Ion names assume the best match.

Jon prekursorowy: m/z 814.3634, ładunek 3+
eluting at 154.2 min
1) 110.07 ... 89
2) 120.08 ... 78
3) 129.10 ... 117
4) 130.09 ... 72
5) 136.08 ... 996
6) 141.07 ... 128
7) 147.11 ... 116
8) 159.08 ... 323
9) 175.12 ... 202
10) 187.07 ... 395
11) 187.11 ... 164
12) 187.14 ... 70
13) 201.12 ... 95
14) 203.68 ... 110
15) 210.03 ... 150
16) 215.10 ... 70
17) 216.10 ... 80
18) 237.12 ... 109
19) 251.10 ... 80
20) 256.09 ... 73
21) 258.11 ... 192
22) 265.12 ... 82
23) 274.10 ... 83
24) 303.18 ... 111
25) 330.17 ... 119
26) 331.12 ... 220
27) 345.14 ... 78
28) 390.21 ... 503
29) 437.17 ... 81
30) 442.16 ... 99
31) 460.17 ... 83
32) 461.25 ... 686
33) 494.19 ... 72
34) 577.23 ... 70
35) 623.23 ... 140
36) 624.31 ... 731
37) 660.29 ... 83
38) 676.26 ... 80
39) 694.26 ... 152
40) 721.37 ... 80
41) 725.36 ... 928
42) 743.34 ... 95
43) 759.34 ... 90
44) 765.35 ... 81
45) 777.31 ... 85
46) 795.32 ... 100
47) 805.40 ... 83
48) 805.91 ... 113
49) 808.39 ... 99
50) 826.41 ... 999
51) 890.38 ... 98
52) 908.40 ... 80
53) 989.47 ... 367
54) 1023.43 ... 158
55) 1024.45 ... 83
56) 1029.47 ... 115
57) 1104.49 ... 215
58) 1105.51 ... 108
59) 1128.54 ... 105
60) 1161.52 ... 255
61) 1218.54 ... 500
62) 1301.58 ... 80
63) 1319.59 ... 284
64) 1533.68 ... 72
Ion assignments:
imm(Y) 136.08
a2+ 159.08
y1+ 175.12
b2+ 187.07
internal DV-CO 187.11
internal VT 201.12
internal DV 215.10
internal SQ 216.10
internal YT-CO 237.12
internal ASD-H2O 256.09
b3+ 258.11
internal YT 265.12
internal ASD 274.10
y2+ 303.18
internal TLD 330.17
internal TGGD 331.12
b4+ 345.14
y3+ 390.21
internal ASDY 437.17
b5-H2O+ 442.16
b5+ 460.17
y4+ 461.25
b6+ 623.23
y5+ 624.31
y12++ 660.29
b7-H2O+ 676.26
b7+ 694.26
y6+ 725.36
b8-H2O+ 777.31
b8+ 795.32
y7-H2O+ 808.39
y7+ 826.41
b9+ 908.40
y8+ 989.47
b10+ 1023.43
y9+ 1104.49
y10+ 1161.52
y11+ 1218.54
y12-H2O+ 1301.58
y12+ 1319.59
y14+ 1533.68
Proposed peptide: GEASDYATLDVTGGDYTTYASQR - 99%
Mods: none
Formula: C103H153N27O42
Mass error: +0.7 ppm
Backbone bonds with an ion: 21 of 22
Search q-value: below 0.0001
Organism: Homo sapiens
Observed mass: 2440.068 Da
Stretches of unproven order: G1-E2

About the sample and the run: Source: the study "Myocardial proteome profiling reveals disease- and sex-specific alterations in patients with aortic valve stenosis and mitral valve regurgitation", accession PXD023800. The sample material stems from Homo sapiens. Sample conditions: run type: pooled QC; method: Q Exactive HF-X, label-free data-dependent acquisition, unfractionated. The protein sample was treated with trypsin for digestion. Fragmentation type: HCD.